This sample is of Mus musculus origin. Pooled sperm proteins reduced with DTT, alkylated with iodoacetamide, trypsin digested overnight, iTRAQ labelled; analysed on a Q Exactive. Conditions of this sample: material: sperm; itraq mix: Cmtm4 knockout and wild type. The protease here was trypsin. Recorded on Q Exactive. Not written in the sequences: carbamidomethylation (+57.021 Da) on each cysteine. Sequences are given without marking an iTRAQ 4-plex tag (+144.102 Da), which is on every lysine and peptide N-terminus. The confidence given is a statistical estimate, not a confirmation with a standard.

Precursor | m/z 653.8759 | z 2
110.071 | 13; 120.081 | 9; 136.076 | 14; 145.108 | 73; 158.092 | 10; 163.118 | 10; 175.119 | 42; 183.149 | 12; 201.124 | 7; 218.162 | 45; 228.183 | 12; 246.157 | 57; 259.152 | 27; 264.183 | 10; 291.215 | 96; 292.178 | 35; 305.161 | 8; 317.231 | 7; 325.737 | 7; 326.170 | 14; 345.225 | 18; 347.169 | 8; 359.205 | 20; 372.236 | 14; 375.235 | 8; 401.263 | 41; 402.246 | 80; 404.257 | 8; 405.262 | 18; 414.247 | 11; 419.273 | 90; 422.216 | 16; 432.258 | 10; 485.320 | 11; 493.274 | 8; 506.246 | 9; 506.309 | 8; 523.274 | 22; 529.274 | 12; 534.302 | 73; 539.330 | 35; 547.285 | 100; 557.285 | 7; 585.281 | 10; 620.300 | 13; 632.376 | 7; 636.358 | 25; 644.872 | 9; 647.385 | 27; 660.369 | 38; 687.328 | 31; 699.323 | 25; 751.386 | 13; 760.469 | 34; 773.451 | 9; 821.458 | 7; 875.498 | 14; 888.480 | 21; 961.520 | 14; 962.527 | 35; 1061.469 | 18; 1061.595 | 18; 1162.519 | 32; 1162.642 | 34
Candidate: TVSDLIDQK
P(correct): 99%
Modified residues: only the fixed ones
Molecular formula: C51[13C]6H99N13[15N]2O19
Calculated monoisotopic mass: 1305.7384 Da
Precursor mass error: -0.9 ppm
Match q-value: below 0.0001
Species: Mus musculus
Residues the ladder does not order: none
Fragment matches: 291.22 -> y1 | 419.27 -> y2 | 534.30 -> y3 | 647.39 -> y4 | 760.47 -> y5 | 875.50 -> y6 | 962.53 -> y7 | 1061.60 -> y8 | 246.16 -> b1 | 345.23 -> b2 | 432.26 -> b3 | 547.29 -> b4 | 660.37 -> b5 | 773.45 -> b6 | 888.48 -> b7 | 401.26 -> y2-H2O | 402.25 -> y2-NH3 | 414.25 -> b3-H2O | 529.27 -> b4-H2O | 218.16 -> a1 | 317.23 -> a2 | 632.38 -> a5 | 644.87 -> precursor-H2O^2+ | 145.11 -> intact tag